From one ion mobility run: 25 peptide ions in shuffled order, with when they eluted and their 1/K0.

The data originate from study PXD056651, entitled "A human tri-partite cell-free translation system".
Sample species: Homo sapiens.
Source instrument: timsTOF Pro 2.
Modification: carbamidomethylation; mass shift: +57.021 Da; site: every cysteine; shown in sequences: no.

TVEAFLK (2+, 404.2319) RT 47.1 min; 1/K0 = 0.750
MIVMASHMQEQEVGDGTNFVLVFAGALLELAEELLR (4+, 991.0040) RT 108.4 min; 1/K0 = 1.011
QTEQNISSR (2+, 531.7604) RT 9.8 min; 1/K0 = 0.842
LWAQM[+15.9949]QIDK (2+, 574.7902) RT 41.5 min; 1/K0 = 0.872
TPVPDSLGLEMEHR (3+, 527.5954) RT 60.5 min; 1/K0 = 0.803
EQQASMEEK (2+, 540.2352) RT 9.7 min; 1/K0 = 0.839
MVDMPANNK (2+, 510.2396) RT 24.6 min; 1/K0 = 0.810
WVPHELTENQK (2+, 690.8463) RT 34.8 min; 1/K0 = 0.954
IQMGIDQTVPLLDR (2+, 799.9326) RT 87.3 min; 1/K0 = 1.040
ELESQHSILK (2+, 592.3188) RT 27.1 min; 1/K0 = 0.905
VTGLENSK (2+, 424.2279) RT 13.4 min; 1/K0 = 0.742
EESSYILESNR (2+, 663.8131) RT 38.8 min; 1/K0 = 0.935
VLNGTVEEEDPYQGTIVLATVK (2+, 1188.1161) RT 85.1 min; 1/K0 = 1.268
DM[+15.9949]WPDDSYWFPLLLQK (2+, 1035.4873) RT 105.3 min; 1/K0 = 1.206
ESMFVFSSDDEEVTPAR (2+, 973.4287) RT 78.3 min; 1/K0 = 1.142
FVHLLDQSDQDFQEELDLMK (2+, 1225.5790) RT 96.3 min; 1/K0 = 1.289
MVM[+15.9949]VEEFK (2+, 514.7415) RT 47.1 min; 1/K0 = 0.821
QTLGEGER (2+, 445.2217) RT 10.5 min; 1/K0 = 0.790
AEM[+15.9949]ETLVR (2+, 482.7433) RT 22.1 min; 1/K0 = 0.811
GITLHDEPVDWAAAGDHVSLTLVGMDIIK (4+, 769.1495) RT 103.9 min; 1/K0 = 1.010
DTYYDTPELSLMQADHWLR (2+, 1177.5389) RT 99.7 min; 1/K0 = 1.244
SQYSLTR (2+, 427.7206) RT 21.3 min; 1/K0 = 0.756
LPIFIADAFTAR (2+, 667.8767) RT 103.1 min; 1/K0 = 0.965
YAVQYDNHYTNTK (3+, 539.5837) RT 28.6 min; 1/K0 = 0.829
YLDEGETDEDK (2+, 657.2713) RT 20.4 min; 1/K0 = 0.931